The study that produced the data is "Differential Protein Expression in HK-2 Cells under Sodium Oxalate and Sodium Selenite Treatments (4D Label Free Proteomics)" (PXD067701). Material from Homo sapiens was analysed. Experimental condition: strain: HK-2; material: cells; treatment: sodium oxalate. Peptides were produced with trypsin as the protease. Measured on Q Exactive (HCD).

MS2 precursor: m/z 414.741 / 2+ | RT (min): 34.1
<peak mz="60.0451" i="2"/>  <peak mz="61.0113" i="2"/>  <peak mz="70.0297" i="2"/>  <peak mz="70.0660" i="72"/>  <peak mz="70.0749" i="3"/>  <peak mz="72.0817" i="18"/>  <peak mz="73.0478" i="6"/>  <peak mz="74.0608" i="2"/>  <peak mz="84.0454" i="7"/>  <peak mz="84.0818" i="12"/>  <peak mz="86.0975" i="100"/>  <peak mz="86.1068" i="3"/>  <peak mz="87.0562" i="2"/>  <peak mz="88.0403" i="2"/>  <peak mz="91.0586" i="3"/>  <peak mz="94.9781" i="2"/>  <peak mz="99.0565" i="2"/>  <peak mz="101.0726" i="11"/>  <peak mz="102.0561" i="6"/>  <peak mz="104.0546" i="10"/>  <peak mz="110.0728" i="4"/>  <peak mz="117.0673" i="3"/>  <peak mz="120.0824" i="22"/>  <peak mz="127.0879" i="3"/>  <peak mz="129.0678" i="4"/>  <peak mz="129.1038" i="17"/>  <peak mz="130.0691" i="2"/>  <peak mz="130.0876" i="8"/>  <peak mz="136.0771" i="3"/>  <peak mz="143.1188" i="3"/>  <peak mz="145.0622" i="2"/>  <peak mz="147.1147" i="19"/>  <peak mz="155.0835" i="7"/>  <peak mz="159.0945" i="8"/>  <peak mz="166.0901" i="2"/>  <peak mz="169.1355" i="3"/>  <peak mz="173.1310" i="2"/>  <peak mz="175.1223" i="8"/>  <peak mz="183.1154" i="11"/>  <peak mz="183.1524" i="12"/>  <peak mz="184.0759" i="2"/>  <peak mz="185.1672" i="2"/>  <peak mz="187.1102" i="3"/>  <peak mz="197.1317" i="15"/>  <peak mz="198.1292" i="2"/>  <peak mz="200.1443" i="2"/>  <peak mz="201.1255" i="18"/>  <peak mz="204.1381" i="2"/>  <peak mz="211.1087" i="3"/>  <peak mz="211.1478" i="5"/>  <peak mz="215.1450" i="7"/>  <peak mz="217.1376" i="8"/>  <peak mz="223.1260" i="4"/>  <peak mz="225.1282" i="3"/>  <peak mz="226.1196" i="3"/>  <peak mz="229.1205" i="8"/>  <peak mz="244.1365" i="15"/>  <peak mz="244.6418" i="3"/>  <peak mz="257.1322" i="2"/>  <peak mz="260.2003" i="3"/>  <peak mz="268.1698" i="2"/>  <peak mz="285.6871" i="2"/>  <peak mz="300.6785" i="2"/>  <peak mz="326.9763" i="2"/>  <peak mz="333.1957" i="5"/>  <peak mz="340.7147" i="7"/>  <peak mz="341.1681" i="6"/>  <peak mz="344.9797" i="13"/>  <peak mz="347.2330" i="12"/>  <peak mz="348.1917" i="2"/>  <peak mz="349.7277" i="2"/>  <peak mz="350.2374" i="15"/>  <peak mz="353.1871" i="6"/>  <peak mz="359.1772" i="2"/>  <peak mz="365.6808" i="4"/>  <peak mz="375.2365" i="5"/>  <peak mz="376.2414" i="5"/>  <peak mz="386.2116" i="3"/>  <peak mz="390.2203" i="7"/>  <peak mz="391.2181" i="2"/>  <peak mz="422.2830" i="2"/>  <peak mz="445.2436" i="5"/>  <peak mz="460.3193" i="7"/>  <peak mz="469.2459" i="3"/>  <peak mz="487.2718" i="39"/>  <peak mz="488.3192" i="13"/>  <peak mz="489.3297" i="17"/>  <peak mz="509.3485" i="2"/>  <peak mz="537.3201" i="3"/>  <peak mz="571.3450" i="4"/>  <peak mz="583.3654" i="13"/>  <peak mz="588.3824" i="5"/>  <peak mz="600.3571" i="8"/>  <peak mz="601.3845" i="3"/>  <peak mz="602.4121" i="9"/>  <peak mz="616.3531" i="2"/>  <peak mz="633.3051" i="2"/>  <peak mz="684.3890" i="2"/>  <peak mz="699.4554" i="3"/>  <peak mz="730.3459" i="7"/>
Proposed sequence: EVLPGWK, good
Chemical formula: C40H61N9O10; Bonds covered: 5 of 6; Organism: Homo sapiens; Observed mass: 827.467 Da; Stretches of unproven order: E1-V2
Assignments: 70.0660 is imm P; 72.0817 is imm V; 84.0454 is imm E-H2O; 84.0818 is imm K-NH3; 86.0975 is imm L/I; 102.0561 is a1; 127.0879 is internal PG-CO; 129.1038 is y1-H2O; 130.0876 is y1-NH3; 147.1147 is y1; 155.0835 is internal PG; 159.0945 is imm W; 183.1524 is internal LP-CO; 201.1255 is a2; 211.1087 is b2-H2O; 211.1478 is internal LP; 229.1205 is b2; 244.1365 is y4++; 268.1698 is internal LPG; 300.6785 is y5++; 333.1957 is y2; 390.2203 is y3; 487.2718 is y4; 600.3571 is y5